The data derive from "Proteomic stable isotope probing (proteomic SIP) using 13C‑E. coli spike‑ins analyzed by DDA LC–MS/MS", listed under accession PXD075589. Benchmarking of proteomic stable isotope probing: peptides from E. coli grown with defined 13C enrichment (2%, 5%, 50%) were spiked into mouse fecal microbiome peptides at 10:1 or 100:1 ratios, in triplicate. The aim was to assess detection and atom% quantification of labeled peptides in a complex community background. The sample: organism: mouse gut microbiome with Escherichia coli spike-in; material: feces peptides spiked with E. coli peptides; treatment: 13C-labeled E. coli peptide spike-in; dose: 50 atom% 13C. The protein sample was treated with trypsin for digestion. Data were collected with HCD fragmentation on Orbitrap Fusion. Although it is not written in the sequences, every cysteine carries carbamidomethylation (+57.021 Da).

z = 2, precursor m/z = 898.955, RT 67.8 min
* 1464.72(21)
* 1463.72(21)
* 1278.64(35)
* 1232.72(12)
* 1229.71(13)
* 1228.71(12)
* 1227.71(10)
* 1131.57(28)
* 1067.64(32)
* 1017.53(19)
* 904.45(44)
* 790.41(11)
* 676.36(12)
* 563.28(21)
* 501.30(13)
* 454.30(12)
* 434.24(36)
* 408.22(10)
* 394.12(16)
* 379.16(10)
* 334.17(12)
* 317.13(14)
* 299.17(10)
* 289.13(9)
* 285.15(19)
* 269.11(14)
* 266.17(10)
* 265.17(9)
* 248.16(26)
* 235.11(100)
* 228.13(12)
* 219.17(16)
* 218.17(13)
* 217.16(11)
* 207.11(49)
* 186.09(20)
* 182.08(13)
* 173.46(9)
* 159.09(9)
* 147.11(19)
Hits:
- YAVGQFNINNLEWTK 0.99
Modified residues: none
Calculated monoisotopic mass: 1795.8893 Da
Share of listed intensity explained: 66%
Cleavages seen: 12 of 14
Measured neutral mass: 1795.895 Da
Assignments: 147.11: y1, 159.09: imm(W), 186.09: int(GQ), 207.11: a2, 228.13: int(NI), 235.11: b2, 248.16: y2, 285.15: int(VGQ), 334.17: b3, 434.24: y3, 563.28: y4, 676.36: y5, 790.41: y6, 904.45: y7, 1017.53: y8, 1131.57: y9, 1278.64: y10, 1463.72: y12, 1464.72: y12 M+1